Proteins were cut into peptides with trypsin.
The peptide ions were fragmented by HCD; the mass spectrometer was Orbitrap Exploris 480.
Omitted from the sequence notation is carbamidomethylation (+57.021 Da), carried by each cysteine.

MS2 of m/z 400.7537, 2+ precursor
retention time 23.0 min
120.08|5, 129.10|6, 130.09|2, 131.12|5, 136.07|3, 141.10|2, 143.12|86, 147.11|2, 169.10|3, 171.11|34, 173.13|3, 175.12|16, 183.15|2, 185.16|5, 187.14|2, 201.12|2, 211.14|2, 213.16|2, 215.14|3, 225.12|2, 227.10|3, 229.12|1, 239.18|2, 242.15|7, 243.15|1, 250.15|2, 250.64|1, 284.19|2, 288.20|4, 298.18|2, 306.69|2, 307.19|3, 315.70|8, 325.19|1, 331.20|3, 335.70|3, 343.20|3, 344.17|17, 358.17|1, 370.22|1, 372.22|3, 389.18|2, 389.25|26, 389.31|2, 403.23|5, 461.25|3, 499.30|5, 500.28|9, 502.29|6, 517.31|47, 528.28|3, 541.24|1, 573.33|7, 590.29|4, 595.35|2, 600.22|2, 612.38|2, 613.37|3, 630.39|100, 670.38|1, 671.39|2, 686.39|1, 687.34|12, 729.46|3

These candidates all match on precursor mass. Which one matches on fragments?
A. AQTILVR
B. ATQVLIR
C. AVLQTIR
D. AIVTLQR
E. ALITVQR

C; AVLQTIR.

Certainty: secure
Annotation: 630.39 is y5; 143.12 is a2; 517.31 is y4; 171.11 is b2; 389.25 is y3; 175.12 is y1; 500.28 is y4-NH3; 315.70 is y5(2+); 242.15 is int. LQ; 185.16 is int. VL-CO; 499.30 is y4-H2O; 288.20 is y2; 372.22 is y3-NH3; 729.46 is y6; 613.37 is y5-NH3; 215.14 is int. TI; 307.19 is y5-NH3(2+); 343.20 is int. LQT; 612.38 is y5-H2O; 306.69 is y5-H2O(2+); 250.15 is y4-H2O(2+); 187.14 is int. TI-CO; 284.19 is b3; 213.16 is int. VL; 250.64 is y4-NH3(2+); 325.19 is int. LQT-H2O